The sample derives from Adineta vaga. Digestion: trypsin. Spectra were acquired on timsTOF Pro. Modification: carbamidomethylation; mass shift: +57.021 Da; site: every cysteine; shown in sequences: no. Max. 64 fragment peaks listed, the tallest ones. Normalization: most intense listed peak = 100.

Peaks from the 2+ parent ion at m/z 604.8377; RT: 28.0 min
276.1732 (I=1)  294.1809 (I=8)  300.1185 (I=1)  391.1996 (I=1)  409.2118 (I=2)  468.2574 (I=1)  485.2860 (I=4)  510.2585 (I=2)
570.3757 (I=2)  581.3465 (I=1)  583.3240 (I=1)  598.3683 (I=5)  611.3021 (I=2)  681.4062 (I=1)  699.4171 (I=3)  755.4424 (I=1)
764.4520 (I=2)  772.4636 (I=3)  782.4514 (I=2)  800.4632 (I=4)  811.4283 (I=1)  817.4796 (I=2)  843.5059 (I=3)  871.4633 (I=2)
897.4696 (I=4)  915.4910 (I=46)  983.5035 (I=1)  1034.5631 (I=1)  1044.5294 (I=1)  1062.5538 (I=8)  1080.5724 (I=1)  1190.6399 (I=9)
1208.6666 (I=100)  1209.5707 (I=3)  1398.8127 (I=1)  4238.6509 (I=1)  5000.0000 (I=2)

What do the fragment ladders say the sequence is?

Precursor: m/z 604.8377; charge: 2+; neutral mass: 1207.661 Da.

y series (read from the C-terminus; start 19.018, water plus a proton):
y2 294.1809: +275.1631 = possibly F + K (order not shown)
y3 409.2118: +115.0309 = D
y4 510.2585: +101.0467 = T
y5 611.3021: +101.0436 = T
y7 811.4283: +200.1262 = possibly L/I + S, or T + V (order not shown)
Last y ion to whole peptide (MH+): 397.24 = an unread stretch

b ladder (N-terminus first), start = proton (1.007):
b? 485.2860: +484.2787 = an unread stretch
b? 598.3683: +113.0823 = L/I
b? 699.4171: +101.0488 = T
b? 800.4632: +101.0461 = T
b? 915.4910: +115.0278 = D
b? 1062.5538: +147.0628 = F
Whole peptide (MH+, less water) minus the last b ion: 128.10 = K

Joining the ladders at b 485.2860 and y 811.4283: 87.04 = S

What the steps support is {397.24}SLTTDFK; they leave the rest open. Read L as L or I.

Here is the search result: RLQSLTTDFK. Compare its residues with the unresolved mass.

397.24: RLQ, 397.244 by calculation
Peptide mass: 1207.656 Da (calculated).

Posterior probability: 99%
Identified fragments: y2+ = 294.1809, y3+ = 409.2118, y4+ = 510.2585, y5+ = 611.3021, y7+ = 811.4283, b4+ = 485.2860, b5+ = 598.3683, b6+ = 699.4171, b7+ = 800.4632, b8+ = 915.4910, b9+ = 1062.5538, y2-H2O+ = 276.1732, y3-H2O+ = 391.1996, y9-H2O+ = 1034.5631, b4-NH3+ = 468.2574, b5-NH3+ = 581.3465, b6-H2O+ = 681.4062, b7-H2O+ = 782.4514, b8-H2O+ = 897.4696, b9-H2O+ = 1044.5294, a5+ = 570.3757, a7+ = 772.4636, precursor+ = 1208.6666